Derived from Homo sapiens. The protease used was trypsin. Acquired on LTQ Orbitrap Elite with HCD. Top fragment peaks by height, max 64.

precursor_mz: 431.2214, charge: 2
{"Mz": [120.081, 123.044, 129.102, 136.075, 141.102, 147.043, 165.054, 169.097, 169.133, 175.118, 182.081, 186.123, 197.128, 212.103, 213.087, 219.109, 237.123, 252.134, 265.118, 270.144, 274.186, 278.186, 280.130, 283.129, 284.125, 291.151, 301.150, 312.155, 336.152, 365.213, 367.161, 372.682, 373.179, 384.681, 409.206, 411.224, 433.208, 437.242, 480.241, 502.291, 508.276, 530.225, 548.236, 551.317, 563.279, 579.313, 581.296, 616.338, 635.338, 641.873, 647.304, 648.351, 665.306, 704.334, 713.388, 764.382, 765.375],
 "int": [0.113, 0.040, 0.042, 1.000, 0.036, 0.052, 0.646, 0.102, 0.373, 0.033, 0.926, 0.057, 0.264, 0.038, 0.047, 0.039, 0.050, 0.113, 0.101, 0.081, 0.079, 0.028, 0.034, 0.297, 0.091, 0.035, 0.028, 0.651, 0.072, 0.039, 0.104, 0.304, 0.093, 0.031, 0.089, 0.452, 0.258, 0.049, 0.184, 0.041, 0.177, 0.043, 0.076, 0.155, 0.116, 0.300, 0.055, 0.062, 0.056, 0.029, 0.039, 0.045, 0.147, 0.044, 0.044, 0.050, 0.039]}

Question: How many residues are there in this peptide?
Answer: Its length is 8 residues.

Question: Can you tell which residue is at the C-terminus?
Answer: The residue is tyrosine (Y).

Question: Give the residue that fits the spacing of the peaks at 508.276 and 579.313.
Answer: The spacing of 71.037 matches alanine (A), whose residue mass is 71.037.

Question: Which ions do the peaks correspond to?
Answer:
* 182.081 = y1
* 283.129 = y2
* 197.128 = b2
* 411.224 = b4
* 508.276 = b5
* 579.313 = b6
* 265.118 = y2-H2O
* 336.152 = y3-H2O
* 433.208 = y4-H2O
* 548.236 = y5-H2O
* 647.304 = y6-H2O
* 278.186 = b3-H2O
* 169.133 = a2
* 551.317 = a6
* 141.102 = int(PA-CO)
* 169.097 = int(PA)
* 213.087 = int(DP)
* 252.134 = int(PAT-H2O)
* 270.144 = int(PAT)
* 284.125 = int(DPA)
* 312.155 = int(PVD)
* 409.206 = int(PVDP)
* 480.241 = int(PVDPA)
* 581.296 = int(PVDPAT)
* 136.075 = imm Y

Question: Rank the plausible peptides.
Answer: VPVDPATY (secure)